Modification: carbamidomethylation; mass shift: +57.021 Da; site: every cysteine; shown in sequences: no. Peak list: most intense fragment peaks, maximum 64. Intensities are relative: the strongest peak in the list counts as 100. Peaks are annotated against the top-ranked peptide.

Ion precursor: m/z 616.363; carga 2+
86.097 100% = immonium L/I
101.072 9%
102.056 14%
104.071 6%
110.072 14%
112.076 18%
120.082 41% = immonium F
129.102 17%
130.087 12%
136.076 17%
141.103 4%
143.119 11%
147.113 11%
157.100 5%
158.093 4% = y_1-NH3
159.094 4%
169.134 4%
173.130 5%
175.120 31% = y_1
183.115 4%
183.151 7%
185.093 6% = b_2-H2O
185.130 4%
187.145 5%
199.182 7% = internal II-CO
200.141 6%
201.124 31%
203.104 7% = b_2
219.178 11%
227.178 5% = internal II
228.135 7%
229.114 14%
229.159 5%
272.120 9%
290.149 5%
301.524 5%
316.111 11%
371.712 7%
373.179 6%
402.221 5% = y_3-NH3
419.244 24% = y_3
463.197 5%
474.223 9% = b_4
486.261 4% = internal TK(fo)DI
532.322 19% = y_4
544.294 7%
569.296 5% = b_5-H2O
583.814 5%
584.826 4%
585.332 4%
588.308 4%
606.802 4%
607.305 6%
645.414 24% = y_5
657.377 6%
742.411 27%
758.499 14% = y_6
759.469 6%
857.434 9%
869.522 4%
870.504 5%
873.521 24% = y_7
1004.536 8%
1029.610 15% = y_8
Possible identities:
* TTK(fo)DIILPFR, probability 90%
Mods: formylation on K3
Molecular formula: C57H94N14O16
Calculated mass: 1230.6972 Da
Explained intensity: 47%
Cleavages seen: 7 of 9
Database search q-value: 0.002
Organism: Homo sapiens
Measured neutral mass: 1230.711 Da

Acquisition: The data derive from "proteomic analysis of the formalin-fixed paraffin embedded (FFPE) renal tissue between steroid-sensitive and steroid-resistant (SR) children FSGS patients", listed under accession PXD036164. The sample was prepared from Homo sapiens. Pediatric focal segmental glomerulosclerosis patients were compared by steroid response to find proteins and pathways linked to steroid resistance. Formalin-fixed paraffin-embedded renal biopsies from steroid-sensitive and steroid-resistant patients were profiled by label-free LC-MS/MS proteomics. FFPE sections deparaffinized (xylene, ethanol series), lysed/reduced/alkylated at 99°C, trypsin digested, C18 desalted; EASY-nLC 1200 C18 75 min gradient on Q Exactive HF-X, DDA, HCD. The sample: material: kidney biopsy, formalin-fixed paraffin-embedded; clinical group: focal segmental glomerulosclerosis (children). Proteins were cut into peptides with trypsin. The peptide ions were fragmented by HCD.